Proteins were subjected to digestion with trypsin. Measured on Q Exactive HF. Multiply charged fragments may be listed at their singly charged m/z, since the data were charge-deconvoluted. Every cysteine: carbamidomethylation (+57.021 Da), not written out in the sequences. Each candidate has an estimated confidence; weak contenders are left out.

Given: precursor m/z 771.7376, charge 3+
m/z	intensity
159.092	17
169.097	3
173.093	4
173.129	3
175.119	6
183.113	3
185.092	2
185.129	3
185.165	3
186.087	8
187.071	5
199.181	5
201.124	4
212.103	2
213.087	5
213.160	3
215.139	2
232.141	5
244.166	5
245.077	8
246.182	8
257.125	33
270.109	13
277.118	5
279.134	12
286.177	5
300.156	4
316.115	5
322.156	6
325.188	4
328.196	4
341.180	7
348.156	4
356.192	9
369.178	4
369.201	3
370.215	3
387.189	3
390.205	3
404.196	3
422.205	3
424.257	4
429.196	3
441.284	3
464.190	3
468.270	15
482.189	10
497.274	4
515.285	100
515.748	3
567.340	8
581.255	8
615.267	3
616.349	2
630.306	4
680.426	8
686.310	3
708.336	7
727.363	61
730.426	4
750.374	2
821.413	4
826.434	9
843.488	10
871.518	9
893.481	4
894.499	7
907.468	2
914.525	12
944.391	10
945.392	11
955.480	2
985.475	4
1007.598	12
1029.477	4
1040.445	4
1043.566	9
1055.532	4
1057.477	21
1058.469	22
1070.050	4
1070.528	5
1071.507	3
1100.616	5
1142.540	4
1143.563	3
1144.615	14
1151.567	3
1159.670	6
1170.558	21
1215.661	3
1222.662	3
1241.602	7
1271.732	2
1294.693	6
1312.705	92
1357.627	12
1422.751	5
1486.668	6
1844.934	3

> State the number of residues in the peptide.
It has 22 residues.

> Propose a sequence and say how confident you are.
AGQVLFEAGQPATEAYLVVHGR, 99%

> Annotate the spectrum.
175.119 [y1], 232.141 [y2], 369.201 [y3], 468.270 [y4], 567.340 [y5], 680.426 [y6], 843.488 [y7], 914.525 [y8], 1043.566 [y9], 1144.615 [y10], 1215.661 [y11], 1312.705 [y12], 1844.934 [y17], 257.125 [b3], 356.192 [b4], 616.349 [b6], 1070.050 [b21 2+], 1294.693 [y12-H2O], 1422.751 [y13-H2O], 328.196 [a4], 348.156 [internal-FEA], 390.205 [internal-LFE]

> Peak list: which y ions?
y1, y2, y3, y4, y5, y6, y7, y8, y9, y10, y11, y12 and y17.

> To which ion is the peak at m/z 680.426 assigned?
The m/z 680.426 peak is y6, meaning the last 6 residues (LVVHGR), charge 1+.

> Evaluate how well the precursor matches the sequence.
With a calculated m/z of 771.7377, the error comes to -0.2 ppm.